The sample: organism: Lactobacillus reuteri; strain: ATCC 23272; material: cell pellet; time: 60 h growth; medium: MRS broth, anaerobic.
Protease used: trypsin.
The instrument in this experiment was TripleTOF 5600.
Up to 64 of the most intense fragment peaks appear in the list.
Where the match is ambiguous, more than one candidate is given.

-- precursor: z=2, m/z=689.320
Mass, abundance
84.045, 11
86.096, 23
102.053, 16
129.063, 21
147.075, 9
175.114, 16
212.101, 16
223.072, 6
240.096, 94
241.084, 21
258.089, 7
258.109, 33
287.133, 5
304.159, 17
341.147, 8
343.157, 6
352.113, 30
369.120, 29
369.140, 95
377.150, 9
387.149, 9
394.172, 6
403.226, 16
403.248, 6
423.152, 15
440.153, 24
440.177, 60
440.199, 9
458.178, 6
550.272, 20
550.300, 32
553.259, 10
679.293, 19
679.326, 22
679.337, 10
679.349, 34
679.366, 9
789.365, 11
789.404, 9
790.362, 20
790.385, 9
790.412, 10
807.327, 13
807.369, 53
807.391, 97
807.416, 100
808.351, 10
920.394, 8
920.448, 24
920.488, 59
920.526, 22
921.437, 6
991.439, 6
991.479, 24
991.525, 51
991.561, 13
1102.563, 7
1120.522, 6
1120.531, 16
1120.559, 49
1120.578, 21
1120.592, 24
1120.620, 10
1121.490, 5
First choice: EQEAIQEFVER (99%)
Mods: none
Molecular formula: C59H92N16O22
Theoretical neutral mass: 1376.6572 Da
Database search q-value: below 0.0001
Protein match: Dyp-type peroxidase family (Lreu_1546, A5VLR7)
Species: Limosilactobacillus reuteri
Order taken from the database: E1-Q2
Marked peaks: {"y6": 807.391, "b3-18": 369.140, "b2-18": 240.096, "b4-18": 440.177, "y7": 920.488, "y8": 991.525, "y9": 1120.559, "b2": 258.109, "y4": 550.300, "imm(L/I)": 86.096, "b2-17": 241.084, "y6-17": 790.362, "y2": 304.159, "y3": 403.226, "y1": 175.114, "a1": 102.053, "imm(E-18)": 84.045, "y5": 679.337, "b5-18": 553.259, "b3": 387.149, "y6-18": 789.404, "y9-18": 1102.563, "b4": 458.178, "y2-17": 287.133}